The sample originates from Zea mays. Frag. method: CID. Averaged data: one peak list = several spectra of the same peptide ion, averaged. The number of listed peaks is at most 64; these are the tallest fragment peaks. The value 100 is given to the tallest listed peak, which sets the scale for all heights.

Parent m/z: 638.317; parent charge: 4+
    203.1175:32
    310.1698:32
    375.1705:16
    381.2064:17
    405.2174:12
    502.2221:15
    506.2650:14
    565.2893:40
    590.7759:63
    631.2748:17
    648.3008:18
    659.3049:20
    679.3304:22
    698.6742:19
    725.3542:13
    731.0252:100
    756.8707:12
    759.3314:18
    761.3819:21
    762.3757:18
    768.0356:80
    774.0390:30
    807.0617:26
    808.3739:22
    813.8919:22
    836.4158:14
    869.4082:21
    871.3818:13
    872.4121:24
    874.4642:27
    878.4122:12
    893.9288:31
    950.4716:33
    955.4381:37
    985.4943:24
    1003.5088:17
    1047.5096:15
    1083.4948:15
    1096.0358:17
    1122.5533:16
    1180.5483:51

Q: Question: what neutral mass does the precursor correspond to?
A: 2549.239 Da, the result of (m/z minus 1.00728) times 4.

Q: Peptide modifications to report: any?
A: No, none.

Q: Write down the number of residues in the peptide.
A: Its length is 22 residues.

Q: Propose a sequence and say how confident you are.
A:
1) MVEPGHLDQLLHPQFENPSAYK - secure

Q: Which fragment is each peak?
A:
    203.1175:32 [a2]
    310.1698:32 [y2]
    375.1705:16 [?]
    381.2064:17 [y3]
    405.2174:12 [internal PGHL]
    502.2221:15 [internal PQFE]
    506.2650:14 [?]
    565.2893:40 [y5]
    590.7759:63 [y10^2+]
    631.2748:17 [?]
    648.3008:18 [internal PGHLDQ]
    659.3049:20 [y11^2+]
    679.3304:22 [y6]
    698.6742:19 [y18^3+]
    725.3542:13 [b13-18^2+]
    731.0252:100 [y19^3+]
    756.8707:12 [?]
    759.3314:18 [?]
    761.3819:21 [?]
    762.3757:18 [?]
    768.0356:80 [?]
    774.0390:30 [y20^3+]
    807.0617:26 [y21^3+]
    808.3739:22 [y7]
    813.8919:22 [?]
    836.4158:14 [y14^2+]
    869.4082:21 [?]
    871.3818:13 [?]
    872.4121:24 [?]
    874.4642:27 [?]
    878.4122:12 [?]
    893.9288:31 [y15^2+]
    950.4716:33 [y16^2+]
    955.4381:37 [y8]
    985.4943:24 [?]
    1003.5088:17 [?]
    1047.5096:15 [y18^2+]
    1083.4948:15 [y9]
    1096.0358:17 [y19^2+]
    1122.5533:16 [?]
    1180.5483:51 [y10]

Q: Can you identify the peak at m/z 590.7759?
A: m/z 590.7759 corresponds to y10^2+, i.e. the last 10 residues (PQFENPSAYK), charge 2+.